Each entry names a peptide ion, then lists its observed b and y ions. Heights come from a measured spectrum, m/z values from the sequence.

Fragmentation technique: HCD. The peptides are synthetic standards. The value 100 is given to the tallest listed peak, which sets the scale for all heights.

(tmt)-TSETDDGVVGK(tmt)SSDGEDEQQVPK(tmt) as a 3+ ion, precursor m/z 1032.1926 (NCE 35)
331.22,7 = b1
376.28,12 = y1
418.25,3 = b2
473.33,100 = y2
547.29,8 = b3
572.40,9 = y3
648.34,4 = b4
700.46,3 = y4
763.37,16 = b5
774.42,8 = b11++
817.94,2 = b12++
828.51,2 = y5
861.45,4 = b13++
878.39,31 = b6
918.97,26 = b14++
935.42,9 = b7
947.48,1 = b15++
957.56,6 = y6
981.51,2 = y14++
1012.00,4 = b16++
1031.05,2 = y15++
1034.48,12 = b8
1069.51,13 = b17++
1072.58,4 = y7
1109.09,8 = y17++
1133.55,10 = b9
1134.03,5 = b18++
1166.61,2 = y18++
1190.57,3 = b10
1198.06,7 = b19++
1258.65,10 = y9
1262.09,9 = b20++
1311.62,5 = b21++
1373.67,3 = y10
1460.71,4 = y11
1547.74,3 = y12

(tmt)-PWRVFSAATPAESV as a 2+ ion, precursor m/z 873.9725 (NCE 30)
118.09,3 = y1
205.12,10 = y2
334.16,6 = y3
502.25,60 = y5
537.31,5 = b7++
572.83,15 = b8++
603.30,9 = y6
623.35,57 = b9++
669.40,4 = b3
671.88,6 = b10++
707.40,47 = b11++
771.92,100 = b12++
815.43,49 = b13++
915.54,4 = b5
1002.57,4 = b6
1073.61,8 = b7
1144.65,18 = b8
1245.69,55 = b9
1413.78,4 = b11
1542.83,4 = b12

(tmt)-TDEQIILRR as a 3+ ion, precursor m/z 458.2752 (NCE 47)
166.11,1 = y2++
175.12,100 = y1
222.66,2 = y3++
279.20,4 = y4++
331.22,15 = b1
335.74,2 = y5++
399.77,2 = y6++
444.30,4 = y3
446.24,59 = b2
464.29,6 = y7++
557.39,3 = y4
575.29,23 = b3
703.35,12 = b4
816.43,2 = b5